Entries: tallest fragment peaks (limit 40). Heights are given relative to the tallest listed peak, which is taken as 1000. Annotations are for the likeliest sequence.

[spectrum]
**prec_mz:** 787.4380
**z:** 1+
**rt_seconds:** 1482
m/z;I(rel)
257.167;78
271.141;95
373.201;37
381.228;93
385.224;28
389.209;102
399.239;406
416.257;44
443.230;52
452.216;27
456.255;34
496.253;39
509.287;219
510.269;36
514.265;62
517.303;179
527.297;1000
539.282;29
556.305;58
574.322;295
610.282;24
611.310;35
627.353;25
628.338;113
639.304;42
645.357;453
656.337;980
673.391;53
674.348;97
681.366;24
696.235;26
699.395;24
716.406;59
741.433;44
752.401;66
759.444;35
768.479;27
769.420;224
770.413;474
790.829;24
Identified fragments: internal-KQ at 257.167, b4 at 271.141, b5-H2O at 381.228, internal-AGKQ at 385.224, y3 at 389.209, b5 at 399.239, internal-GKQE at 443.230, b6-H2O at 509.287, b6-NH3 at 510.269, y4 at 517.303, b6 at 527.297, y5-H2O at 556.305, y5 at 574.322, y6-H2O at 627.353, y6-NH3 at 628.338, b7-NH3 at 639.304, y6 at 645.357, b7 at 656.337, y7 at 716.406, parent-H2O at 769.420, parent-NH3 at 770.413
Peptide matches:
  AAAGKQEL [99%]
Formula: C33H58N10O12 | Calculated monoisotopic mass: 786.4236 Da | Cleavages seen: 7 of 7 | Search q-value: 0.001 | Source protein: Somatostatin (SST, P61278) | Position in protein: 41-48 | Neutral mass: 786.431 Da | Residues the ladder does not order: none

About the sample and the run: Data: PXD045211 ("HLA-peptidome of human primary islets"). The sample comes from Homo sapiens. Experimental condition: material: pancreatic islets; clinical group: non-diabetic donor; treatment: none (untreated); extract: HLA class I-bound peptides (W6/32 immunoprecipitation). Digestion enzyme: none used. The instrument in this experiment was timsTOF SCP.